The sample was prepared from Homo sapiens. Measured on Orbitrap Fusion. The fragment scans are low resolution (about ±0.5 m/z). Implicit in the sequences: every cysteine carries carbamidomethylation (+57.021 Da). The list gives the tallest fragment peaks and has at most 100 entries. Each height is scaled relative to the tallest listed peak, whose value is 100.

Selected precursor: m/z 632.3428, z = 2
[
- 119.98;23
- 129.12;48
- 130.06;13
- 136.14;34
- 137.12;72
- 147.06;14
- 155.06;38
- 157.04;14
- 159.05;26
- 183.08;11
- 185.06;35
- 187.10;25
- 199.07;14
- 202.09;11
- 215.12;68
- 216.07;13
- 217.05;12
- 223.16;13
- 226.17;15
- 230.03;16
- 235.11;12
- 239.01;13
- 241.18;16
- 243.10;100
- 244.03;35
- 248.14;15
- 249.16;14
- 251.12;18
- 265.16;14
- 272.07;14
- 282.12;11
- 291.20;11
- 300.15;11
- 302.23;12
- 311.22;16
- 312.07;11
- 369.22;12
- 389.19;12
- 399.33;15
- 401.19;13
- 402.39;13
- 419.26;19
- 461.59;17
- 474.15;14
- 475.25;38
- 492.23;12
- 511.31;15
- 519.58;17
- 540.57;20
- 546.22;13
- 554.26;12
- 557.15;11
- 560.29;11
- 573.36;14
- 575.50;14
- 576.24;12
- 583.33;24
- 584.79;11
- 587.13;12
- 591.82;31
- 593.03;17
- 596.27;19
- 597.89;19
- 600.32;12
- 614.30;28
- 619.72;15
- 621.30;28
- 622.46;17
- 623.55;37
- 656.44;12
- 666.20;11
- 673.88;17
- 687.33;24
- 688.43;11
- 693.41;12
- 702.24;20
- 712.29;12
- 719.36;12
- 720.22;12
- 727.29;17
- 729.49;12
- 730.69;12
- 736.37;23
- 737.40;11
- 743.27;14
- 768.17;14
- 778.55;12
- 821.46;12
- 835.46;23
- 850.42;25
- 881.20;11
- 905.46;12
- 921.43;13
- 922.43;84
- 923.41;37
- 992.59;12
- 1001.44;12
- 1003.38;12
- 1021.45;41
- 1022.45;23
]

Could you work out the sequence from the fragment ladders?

The uncharged mass of the precursor at m/z 632.3428 (2+) is 1262.671 Da.

y series, read from the C-terminus, beginning at water plus a proton (19.018):
y ion 155.06: +136.04 = a stretch that the mass alone does not identify
y ion 291.20: +136.14 = a stretch that the mass alone does not identify
y ion 419.26: +128.06 = K/Q
y ion 621.30: +202.04 = a gap, perhaps A + M, or D + S, or T + T
y ion 736.37: +115.07 = D
y ion 835.46: +99.09 = V
y ion 922.43: +86.97 = S
y ion 1021.45: +99.02 = V
From the last y ion to the whole peptide (MH+): 242.23 = a gap, perhaps E + L/I, or K/Q + N

These steps get as far as <gap 242.23>VSVD<gap 202.04>(K/Q)<gap 136.14><gap 136.04>, leaving the gaps open.

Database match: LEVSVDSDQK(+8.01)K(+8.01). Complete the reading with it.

- LE: calculated 242.127, observed 242.23
- SD: calculated 202.059, observed 202.04
- K(+8.01): calculated 136.109, observed 136.14
- K(+8.01): calculated 136.109, observed 136.04
Total: 1262.669 Da calculated, 1262.671 Da from the precursor.

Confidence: high
What each peak is: y(1)-H2O (137.12); y(1) (155.06); a(2) (215.12); b(2) (243.10); y(2) (291.20); a(4) or y(3)-H2O (401.19); y(3) (419.26); y(5) (621.30); prec-H2O++ (623.55); b(7)-H2O (712.29); y(6)-NH3 (719.36); y(6) (736.37); y(6) M+1 (737.40); y(7) (835.46); y(8)-NH3 (905.46); y(8) (922.43); y(8) M+1 (923.41); y(9) (1021.45); y(9) M+1 (1022.45)